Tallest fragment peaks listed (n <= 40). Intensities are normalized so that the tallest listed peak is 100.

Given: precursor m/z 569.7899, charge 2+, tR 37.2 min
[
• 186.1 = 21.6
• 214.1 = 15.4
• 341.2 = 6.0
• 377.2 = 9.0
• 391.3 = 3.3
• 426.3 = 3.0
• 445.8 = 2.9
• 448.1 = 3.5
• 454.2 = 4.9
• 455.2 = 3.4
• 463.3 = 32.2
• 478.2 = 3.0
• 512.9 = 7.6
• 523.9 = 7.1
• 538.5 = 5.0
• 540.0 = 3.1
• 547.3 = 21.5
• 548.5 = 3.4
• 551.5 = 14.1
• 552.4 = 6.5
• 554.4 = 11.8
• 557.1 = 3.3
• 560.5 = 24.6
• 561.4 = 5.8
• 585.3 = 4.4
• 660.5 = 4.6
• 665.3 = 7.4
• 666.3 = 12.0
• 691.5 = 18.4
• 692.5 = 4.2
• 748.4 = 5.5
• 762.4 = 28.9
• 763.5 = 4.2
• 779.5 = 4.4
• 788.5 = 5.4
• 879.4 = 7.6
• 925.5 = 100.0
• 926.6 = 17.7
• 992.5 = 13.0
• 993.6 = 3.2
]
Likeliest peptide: [Carbamidomethyl]-GVYAHYMLK
ID confidence: 0.80
Peak labels: 391.3 [y3], 554.4 [y4], 691.5 [y5], 762.4 [y6], 925.5 [y7], 463.3 [y7++], 512.9 [y8++], 214.1 [b2], 377.2 [b3], 585.3 [b5], 748.4 [b6], 879.4 [b7], 992.5 [b8], 186.1 [a2], 560.5 [p-H2O++], 692.5 [y5 isotope], 763.5 [y6 isotope], 926.6 [y7 isotope], 993.6 [b8 isotope]

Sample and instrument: Species sampled: Staphylococcus aureus subsp. aureus str. Newman. Experimental condition: strain: Newman; material: cells; medium: chemically defined medium without methionine; treatment: methionine addition after methionine deprivation; dose: 10 mM methionine; time: 60 min after methionine addition; method: Orbitrap Elite, label-free. Digestion protease: trypsin. Peptide fragmentation: CID. Fragment m/z values are accurate only to about 0.5.